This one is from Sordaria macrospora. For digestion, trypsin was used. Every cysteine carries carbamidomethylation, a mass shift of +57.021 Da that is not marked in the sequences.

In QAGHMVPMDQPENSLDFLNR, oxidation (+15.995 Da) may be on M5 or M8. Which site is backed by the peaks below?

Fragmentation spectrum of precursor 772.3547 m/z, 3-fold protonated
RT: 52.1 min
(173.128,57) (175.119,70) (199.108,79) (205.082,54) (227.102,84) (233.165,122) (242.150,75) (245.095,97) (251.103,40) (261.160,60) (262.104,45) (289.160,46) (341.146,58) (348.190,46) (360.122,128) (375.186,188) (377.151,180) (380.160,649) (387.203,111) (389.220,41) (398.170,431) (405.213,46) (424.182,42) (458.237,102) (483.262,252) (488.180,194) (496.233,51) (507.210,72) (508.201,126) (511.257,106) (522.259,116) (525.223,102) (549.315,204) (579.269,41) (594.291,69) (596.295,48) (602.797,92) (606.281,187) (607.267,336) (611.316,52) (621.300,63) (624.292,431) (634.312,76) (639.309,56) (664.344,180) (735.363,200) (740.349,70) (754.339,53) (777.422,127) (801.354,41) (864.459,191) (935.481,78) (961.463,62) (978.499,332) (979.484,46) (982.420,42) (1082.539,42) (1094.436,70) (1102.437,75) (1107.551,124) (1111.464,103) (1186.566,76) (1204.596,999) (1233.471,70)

The evidence from b5 at 525.223 and b6 at 624.292 fits M8 and not M5. The site is M8: QAGHMVPM(+15.99)DQPENSLDFLNR.

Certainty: 0.98
What each peak is: 175.119 = y1, 199.108 = internal PE-CO, 227.102 = internal PE, 233.165 = internal FL-CO, 245.095 = internal PM(+15.99), 261.160 = internal FL, 289.160 = y2, 341.146 = internal DQP, 360.122 = internal PM(+15.99)D, 377.151 = b4-NH3, 389.220 = y6++, 488.180 = internal PM(+15.99)DQ, 507.210 = b5-H2O, 508.201 = b5-NH3, 525.223 = b5, 549.315 = y4, 594.291 = y10-NH3++, 596.295 = a6, 602.797 = y10++, 606.281 = b6-H2O, 607.267 = b6-NH3, 624.292 = b6, 664.344 = y5, 777.422 = y6, 864.459 = y7, 961.463 = y8-NH3, 978.499 = y8, 1094.436 = b10-NH3, 1107.551 = y9, 1111.464 = b10, 1204.596 = y10